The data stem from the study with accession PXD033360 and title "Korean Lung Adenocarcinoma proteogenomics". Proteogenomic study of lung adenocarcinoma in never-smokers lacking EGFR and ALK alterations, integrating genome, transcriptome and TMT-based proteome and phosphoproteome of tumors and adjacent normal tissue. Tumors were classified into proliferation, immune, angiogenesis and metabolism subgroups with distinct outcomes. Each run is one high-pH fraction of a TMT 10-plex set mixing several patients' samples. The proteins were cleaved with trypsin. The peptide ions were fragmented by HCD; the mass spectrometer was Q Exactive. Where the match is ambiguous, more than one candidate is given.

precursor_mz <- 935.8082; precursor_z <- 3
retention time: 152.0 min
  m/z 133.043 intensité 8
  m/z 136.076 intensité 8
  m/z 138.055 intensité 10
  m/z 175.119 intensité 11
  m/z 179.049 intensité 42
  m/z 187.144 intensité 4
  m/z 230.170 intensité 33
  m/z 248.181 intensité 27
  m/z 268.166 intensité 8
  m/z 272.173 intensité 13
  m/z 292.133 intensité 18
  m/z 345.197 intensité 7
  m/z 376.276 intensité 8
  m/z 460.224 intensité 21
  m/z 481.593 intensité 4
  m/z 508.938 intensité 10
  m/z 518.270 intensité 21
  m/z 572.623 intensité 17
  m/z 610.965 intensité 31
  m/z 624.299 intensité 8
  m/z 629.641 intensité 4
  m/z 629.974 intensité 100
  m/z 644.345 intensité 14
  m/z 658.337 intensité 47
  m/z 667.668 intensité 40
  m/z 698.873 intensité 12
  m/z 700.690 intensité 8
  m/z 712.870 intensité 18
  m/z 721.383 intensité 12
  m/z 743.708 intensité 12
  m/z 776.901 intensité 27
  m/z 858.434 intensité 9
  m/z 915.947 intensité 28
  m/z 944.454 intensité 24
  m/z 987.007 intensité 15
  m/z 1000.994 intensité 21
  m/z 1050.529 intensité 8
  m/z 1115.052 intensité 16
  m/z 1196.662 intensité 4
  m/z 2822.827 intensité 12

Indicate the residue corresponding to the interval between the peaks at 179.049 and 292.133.
Gap 113.084: leucine or isoleucine (L/I), residue mass 113.084.

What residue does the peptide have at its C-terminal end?
Cysteine (C).

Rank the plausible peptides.
[+229.1629]-DDK[+229.1629]PVNC[+57.0215]HQYDGLVELATIC[+57.0215]
Confidence: 90%

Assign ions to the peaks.
immonium C(cam) = 133.043, immonium Y = 136.076, y1 = 179.049, whole tag = 230.170, y2 = 292.133, b1 = 345.197, b2 = 460.224, b7++ = 644.345, b8++ = 712.870, b9++ = 776.901, b10++ = 858.434, b11++ = 915.947, b12++ = 944.454, b13++ = 1000.994, b14++ = 1050.529, b15++ = 1115.052

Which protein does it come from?
Sarcoplasmic/endoplasmic reticulum calcium ATPase 2 (ATP2A2, P16615), residues 398 to 417.

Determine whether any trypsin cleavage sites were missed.
Count: 0.

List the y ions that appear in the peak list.
y1 and y2.

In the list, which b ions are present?
b1, b2, b7, b8, b9, b10, b11, b12, b13, b14 and b15.